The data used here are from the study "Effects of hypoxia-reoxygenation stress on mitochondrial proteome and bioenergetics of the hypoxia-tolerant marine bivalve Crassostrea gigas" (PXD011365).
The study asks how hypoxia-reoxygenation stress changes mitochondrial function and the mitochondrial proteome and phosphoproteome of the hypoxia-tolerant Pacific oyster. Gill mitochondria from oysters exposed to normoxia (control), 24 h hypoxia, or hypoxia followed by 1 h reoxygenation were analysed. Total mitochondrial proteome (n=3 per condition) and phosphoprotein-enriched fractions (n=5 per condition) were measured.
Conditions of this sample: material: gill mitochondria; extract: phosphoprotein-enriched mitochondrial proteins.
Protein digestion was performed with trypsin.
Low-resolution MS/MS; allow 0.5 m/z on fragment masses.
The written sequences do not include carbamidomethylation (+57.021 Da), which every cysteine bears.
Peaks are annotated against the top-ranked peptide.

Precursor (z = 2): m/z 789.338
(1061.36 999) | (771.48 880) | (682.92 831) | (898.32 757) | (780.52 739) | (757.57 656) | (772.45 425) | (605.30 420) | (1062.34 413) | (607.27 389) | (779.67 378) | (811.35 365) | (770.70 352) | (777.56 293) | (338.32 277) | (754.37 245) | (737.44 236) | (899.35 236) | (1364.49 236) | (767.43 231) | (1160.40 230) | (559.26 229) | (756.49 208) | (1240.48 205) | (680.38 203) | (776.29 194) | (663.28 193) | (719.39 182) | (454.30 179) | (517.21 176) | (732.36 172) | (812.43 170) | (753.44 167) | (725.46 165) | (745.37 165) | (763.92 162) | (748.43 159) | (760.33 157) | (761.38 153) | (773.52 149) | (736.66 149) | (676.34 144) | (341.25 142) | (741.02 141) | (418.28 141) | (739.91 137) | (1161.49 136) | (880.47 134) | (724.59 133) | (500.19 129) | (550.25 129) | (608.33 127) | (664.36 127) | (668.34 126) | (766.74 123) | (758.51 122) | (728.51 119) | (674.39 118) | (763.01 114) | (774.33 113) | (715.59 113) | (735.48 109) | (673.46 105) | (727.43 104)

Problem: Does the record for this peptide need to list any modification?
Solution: Yes, the peptide has oxidation on M4 and oxidation on M9.

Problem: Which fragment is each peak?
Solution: y2 (338.32), b4 (418.28), b5-NH3 (500.19), b5 (517.21), y4 (550.25), y5 (607.27), y5 M+1 (608.33), b6-NH3 (663.28), b6 (680.38), y12^2 (682.92), y13^2 (732.36), y6 (754.37), b7 (767.43), prec-H2O^2 (780.52), y7 (811.35), y7 M+1 (812.43), y8 (898.32), y8 M+1 (899.35), y9 (1061.36), y9 M+1 (1062.34), y10 (1160.40), y10 M+1 (1161.49), b12 (1240.48), y12 (1364.49)

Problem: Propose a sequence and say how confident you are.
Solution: NVGM[Oxidation]VYSGM[Oxidation]GPDYR - confident, 99%

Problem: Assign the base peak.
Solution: That peak, m/z 1061.36, is y9: the last 9 residues (YSGMGPDYR), charge 1+.